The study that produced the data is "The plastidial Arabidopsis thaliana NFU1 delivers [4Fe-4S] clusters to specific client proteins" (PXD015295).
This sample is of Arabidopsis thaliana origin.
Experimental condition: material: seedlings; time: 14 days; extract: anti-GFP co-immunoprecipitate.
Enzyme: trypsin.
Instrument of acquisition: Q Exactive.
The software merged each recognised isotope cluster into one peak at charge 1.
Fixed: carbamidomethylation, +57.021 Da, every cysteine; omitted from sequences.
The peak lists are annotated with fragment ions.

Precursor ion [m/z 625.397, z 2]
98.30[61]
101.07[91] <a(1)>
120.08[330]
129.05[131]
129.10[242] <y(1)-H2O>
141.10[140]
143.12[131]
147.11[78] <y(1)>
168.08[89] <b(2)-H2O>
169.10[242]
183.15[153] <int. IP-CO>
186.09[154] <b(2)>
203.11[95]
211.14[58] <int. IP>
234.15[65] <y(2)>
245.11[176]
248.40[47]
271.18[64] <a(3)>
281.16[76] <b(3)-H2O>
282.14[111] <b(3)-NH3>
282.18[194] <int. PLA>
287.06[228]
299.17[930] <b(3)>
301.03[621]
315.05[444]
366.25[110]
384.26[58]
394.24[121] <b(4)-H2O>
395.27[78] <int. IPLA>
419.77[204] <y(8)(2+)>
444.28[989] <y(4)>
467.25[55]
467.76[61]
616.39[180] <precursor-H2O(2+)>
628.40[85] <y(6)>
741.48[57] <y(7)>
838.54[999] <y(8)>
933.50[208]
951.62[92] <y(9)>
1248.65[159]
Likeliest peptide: QGLIPLAIPLSK
Probability correct: 99%
Molecular formula: C59H104N14O15
Monoisotopic mass: 1248.7806 Da
Explained intensity: 61%
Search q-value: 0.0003
Observed mass: 1248.779 Da
Order not shown by the fragments: Q1-G2, A7-I8, P9-L10